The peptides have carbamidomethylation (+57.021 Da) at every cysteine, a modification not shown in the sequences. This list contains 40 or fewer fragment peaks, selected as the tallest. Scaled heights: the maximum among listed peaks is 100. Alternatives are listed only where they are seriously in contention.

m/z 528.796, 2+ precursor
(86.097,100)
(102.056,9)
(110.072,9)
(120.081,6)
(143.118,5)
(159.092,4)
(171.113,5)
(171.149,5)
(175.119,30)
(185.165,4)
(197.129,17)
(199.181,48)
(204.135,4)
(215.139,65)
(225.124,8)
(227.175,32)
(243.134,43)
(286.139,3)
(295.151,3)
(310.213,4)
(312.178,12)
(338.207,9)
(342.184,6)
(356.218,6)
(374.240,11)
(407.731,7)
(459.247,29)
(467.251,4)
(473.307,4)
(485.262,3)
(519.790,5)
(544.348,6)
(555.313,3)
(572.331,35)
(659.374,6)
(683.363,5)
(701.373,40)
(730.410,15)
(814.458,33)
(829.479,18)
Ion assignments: {"y1": 175.119, "y2": 312.178, "y3": 459.247, "y4": 572.331, "y5": 701.373, "y6": 814.458, "y6^2": 407.731, "b2": 243.134, "b3": 356.218, "b4": 485.262, "y2-NH3": 295.151, "y5-H2O": 683.363, "y5-H2O^2": 342.184, "b2-H2O": 225.124, "b3-H2O": 338.207, "b4-H2O": 467.251, "a1": 102.056, "a2": 215.139, "precursor-H2O^2": 519.790, "L/I immonium": 86.097, "H immonium": 110.072, "F immonium": 120.081}
Shortlist:
1) ELLEIFHR - 99%
Calculated monoisotopic mass: 1055.5764 Da
Protein's organism: Frankia alni
Residues the ladder does not order: E1-L2
Looks chimeric with: ILVADAVGLGK, charge 2, m/z 528.33; its peaks: y2 204.135, b2 227.175, y4 374.240, y5 473.307, y6 544.348, y7 659.374, y8 730.410, y9 829.479

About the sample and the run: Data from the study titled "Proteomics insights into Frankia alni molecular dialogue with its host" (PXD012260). Organism of origin: Frankia alni ACN14a. Recorded for this sample: strain: ACN14a. The proteins were cleaved with trypsin. Spectrometer: Q Exactive.